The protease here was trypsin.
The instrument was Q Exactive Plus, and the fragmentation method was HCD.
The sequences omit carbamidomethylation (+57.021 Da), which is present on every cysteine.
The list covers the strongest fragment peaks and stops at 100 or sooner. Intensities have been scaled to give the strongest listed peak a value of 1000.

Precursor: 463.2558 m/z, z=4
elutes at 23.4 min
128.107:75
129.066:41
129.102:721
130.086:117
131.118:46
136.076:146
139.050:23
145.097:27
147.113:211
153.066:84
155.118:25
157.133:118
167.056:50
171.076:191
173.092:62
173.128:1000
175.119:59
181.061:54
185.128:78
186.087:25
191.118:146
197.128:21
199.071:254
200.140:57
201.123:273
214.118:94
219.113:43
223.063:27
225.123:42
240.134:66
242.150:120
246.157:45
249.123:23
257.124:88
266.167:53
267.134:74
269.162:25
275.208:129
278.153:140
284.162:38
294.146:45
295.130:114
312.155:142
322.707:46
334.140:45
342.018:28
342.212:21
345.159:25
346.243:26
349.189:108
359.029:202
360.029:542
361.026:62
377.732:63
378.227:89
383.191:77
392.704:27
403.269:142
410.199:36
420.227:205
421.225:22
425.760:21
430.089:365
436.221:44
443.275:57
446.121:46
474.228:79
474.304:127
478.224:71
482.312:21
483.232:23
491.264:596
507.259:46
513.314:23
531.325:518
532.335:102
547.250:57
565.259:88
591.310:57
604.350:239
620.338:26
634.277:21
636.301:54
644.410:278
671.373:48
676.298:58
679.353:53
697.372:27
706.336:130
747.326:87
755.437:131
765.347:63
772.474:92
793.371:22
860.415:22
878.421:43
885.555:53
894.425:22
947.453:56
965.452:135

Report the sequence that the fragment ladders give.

The precursor is at m/z 463.2558, its charge is 4+, and its neutral mass is 1848.994 Da.

y series (read from the C-terminus; start 19.018, water plus a proton):
y1 147.113: +128.095 = K
y2 275.208: +128.095 = K
y3 346.243: +71.035 = A
y4 403.269: +57.026 = G
y5 474.304: +71.035 = A
y6 531.325: +57.021 = G
y7 644.410: +113.085 = L/I
y8 772.474: +128.064 = Q
y9 885.555: +113.081 = L/I
From the last y ion to the whole peptide (MH+): 964.45 = unidentified residues

Series: b; read from: N-terminus; start: a proton (1.007):
b2 201.123: +200.116 = possibly L/I + S, or T + V (order not shown)
b(n) 793.371: +592.248 = unidentified residues
b(n) 894.425: +101.054 = T
b(n) 965.452: +71.027 = A

So far the sequence reads [200.116 Da][592.248 Da]TALQLGAGAKK, with masses in place of the unread parts. Each L may be isoleucine.

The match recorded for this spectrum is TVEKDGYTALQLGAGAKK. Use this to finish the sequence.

The gap of 200.116 is TV, calculated 200.116.
The gap of 592.248 is EKDGY, calculated 592.249.
Its calculated mass is 1848.995 Da, and the precursor gives 1848.994.

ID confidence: 0.99
Ions assigned: 147.11 y(1) | 275.21 y(2) | 346.24 y(3) | 403.27 y(4) | 474.30 y(5) | 531.33 y(6) | 266.17 y(6)^2+ | 644.41 y(7) | 322.71 y(7)^2+ | 772.47 y(8) | 885.56 y(9) | 443.28 y(9)^2+ | 201.12 b(2) | 793.37 b(7) | 894.43 b(8) | 965.45 b(9) | 483.23 b(9)^2+ | 129.10 y(1)-H2O | 130.09 y(1)-NH3 | 755.44 y(8)-NH3 | 378.23 y(8)-NH3^2+ | 312.16 b(3)-H2O | 947.45 b(9)-H2O | 474.23 b(9)-H2O^2+ | 173.13 a(2) | 186.09 GAG internal | 242.15 LGA internal | 257.12 GAGA internal | 136.08 imm Y